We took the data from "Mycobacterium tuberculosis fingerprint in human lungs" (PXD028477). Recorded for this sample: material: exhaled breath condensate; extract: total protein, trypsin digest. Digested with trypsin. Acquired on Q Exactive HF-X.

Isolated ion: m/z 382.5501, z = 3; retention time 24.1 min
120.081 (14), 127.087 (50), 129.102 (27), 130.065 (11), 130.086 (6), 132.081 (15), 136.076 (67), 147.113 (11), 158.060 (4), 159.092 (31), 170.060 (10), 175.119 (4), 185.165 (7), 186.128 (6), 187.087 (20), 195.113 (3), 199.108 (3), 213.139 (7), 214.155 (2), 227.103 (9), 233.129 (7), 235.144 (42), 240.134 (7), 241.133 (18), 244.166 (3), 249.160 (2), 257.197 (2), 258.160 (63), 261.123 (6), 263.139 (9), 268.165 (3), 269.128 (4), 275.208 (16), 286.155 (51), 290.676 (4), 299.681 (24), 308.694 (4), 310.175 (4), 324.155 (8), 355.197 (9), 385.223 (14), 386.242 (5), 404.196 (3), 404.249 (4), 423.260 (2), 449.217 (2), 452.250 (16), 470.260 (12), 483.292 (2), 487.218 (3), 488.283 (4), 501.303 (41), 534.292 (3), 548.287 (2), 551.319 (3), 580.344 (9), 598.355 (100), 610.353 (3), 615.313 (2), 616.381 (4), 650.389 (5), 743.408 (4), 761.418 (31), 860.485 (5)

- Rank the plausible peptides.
  VWVYPPEKK
Confidence: 0.98

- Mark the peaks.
  129.10 y1-H2O
130.09 y1-NH3
136.08 Imm-Y
147.11 y1
159.09 Imm-W
195.11 internal-PP
199.11 internal-PE-CO
227.10 internal-PE
233.13 internal-YP-CO
235.14 internal-VY-CO
257.20 y2-H2O
258.16 a2
261.12 internal-YP
263.14 internal-VY
275.21 y2
286.16 b2
290.68 y5-H2O++
299.68 y5++
324.16 internal-PPE
355.20 internal-PEK
385.22 b3
386.24 y3-H2O
404.25 y3
449.22 internal-WVY
452.25 internal-PPEK
483.29 y4-H2O
487.22 internal-YPPE
501.30 y4
548.29 b4
580.34 y5-H2O
598.36 y5
743.41 y6-H2O
761.42 y6
860.49 y7

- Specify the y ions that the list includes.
  y1, y2, y3, y4, y5, y6 and y7.

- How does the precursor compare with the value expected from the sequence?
  theoretical_mz=382.5500; error=+0.3 ppm.

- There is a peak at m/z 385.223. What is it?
  At m/z 385.223: b3, corresponding to the first 3 residues (VWV), charge 1+.